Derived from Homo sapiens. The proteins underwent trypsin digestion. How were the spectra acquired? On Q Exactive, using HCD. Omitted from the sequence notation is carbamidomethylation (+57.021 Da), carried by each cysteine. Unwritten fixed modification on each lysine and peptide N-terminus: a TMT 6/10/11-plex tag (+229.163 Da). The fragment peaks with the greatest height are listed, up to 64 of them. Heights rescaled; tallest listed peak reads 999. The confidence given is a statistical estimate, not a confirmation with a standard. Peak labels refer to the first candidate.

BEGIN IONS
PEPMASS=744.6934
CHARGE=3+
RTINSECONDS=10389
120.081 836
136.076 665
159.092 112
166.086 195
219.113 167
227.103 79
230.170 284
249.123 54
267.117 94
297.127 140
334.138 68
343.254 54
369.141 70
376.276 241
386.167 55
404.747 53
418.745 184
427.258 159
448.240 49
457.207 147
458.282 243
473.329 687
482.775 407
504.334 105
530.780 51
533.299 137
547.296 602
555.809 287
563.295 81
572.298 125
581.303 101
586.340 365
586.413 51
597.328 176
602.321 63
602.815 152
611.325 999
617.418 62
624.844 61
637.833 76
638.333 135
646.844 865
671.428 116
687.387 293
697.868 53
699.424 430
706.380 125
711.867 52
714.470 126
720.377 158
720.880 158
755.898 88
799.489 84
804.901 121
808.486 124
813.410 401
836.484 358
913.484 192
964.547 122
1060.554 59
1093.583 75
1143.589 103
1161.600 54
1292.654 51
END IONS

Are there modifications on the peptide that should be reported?
No, none.

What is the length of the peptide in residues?
The peptide has 16 residues.

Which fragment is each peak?
y1	166.086
y2	297.127
b1	343.254
b2	458.282
b3	586.340
b4	699.424
b5	836.484
b5^2+	418.745
b6	964.547
b6^2+	482.775
b7	1093.583
b7^2+	547.296
b8^2+	611.325
b9^2+	646.844
b10^2+	720.377
b11^2+	755.898
b12^2+	813.410
b8-H2O^2+	602.321
b8-NH3^2+	602.815
b9-H2O^2+	637.833
b9-NH3^2+	638.333
b10-NH3^2+	711.867
b12-NH3^2+	804.901
a4	671.428
a5	808.486
int(AF)	219.113
int(FAD)	334.138
int(QEQ)	386.167
int(QEQA)	457.207
F immonium	120.081
Y immonium	136.076
whole tag	230.170
b10^2+ iso1	720.880

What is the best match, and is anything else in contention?
IDQLHQEQAFADFYMF (near certain, 99%)